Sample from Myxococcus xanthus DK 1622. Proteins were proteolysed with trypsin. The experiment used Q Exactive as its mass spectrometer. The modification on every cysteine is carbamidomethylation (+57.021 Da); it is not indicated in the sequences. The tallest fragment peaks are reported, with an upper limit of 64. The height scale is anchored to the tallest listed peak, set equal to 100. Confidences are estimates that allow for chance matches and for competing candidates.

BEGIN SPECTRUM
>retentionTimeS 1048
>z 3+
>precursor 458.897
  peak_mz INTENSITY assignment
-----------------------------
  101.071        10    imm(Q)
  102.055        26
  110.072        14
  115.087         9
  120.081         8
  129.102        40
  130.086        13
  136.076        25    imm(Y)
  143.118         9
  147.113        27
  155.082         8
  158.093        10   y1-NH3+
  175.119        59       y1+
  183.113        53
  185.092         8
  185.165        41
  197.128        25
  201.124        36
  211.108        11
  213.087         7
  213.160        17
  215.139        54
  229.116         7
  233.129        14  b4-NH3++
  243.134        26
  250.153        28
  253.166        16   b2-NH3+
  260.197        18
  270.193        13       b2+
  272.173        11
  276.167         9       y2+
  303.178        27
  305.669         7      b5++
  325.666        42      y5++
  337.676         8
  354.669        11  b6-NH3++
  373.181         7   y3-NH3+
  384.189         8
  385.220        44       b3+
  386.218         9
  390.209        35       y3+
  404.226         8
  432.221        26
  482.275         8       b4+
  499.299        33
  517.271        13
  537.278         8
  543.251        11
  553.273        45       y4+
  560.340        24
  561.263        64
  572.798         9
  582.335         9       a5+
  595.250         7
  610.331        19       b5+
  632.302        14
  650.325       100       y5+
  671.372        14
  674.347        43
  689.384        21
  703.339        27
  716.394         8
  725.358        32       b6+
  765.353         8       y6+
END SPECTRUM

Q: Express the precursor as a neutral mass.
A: It is 1373.669 Da, since (m/z − 1.00728) × 3 gives that value.

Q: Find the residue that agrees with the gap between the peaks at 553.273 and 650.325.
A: The step is 97.052; proline (P) has residue mass 97.053 and matches it.

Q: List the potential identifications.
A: LRDPQDPYNTR [0.99]

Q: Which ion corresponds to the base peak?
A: It is y5+ at m/z 650.325: the last 5 residues (PYNTR), charge 1+.